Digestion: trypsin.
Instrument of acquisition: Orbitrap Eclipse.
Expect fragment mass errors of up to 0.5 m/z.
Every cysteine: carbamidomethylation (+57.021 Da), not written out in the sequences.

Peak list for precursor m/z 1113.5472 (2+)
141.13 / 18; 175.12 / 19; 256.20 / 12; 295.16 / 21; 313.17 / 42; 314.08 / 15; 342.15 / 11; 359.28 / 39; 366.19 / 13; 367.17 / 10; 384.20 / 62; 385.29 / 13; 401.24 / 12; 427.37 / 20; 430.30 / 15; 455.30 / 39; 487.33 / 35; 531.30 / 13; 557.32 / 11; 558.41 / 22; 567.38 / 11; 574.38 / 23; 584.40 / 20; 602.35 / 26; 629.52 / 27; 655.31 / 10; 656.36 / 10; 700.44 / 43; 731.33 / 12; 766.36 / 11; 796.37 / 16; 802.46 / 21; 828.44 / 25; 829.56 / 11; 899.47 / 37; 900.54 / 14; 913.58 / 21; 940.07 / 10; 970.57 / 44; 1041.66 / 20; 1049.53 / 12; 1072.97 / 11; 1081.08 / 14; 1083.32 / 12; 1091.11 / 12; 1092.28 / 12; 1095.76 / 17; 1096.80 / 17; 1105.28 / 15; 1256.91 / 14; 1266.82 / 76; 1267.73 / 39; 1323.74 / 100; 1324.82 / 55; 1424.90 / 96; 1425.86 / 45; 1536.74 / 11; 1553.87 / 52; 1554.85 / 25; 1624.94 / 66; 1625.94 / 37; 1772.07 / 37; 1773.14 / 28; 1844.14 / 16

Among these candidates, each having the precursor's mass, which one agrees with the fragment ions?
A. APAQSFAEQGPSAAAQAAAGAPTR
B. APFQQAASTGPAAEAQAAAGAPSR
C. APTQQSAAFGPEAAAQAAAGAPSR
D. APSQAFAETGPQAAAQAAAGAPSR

D.

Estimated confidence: firm, 99%
Assigned peaks: 141.13 a_2; 175.12 y_1; 256.20 b_3; 342.15 y_3-NH3; 359.28 y_3; 366.19 b_4-H2O; 384.20 b_4; 385.29 b_4 iso1; 427.37 a_5; 430.30 y_4; 455.30 b_5; 487.33 y_5; 558.41 y_6; 574.38 a_6; 584.40 b_6-H2O; 602.35 b_6; 629.52 y_7; 655.31 b_7-H2O; 656.36 b_7-NH3; 700.44 y_8; 802.46 b_8; 828.44 y_9; 829.56 y_9 iso1; 899.47 y_10; 900.54 y_10 iso1; 970.57 y_11; 1041.66 y_12; 1266.82 y_14; 1267.73 y_14 iso1; 1323.74 y_15; 1324.82 y_15 iso1; 1424.90 y_16; 1425.86 y_16 iso1; 1536.74 y_17-NH3; 1553.87 y_17; 1554.85 y_17 iso1; 1624.94 y_18; 1625.94 y_18 iso1; 1772.07 y_19; 1773.14 y_19 iso1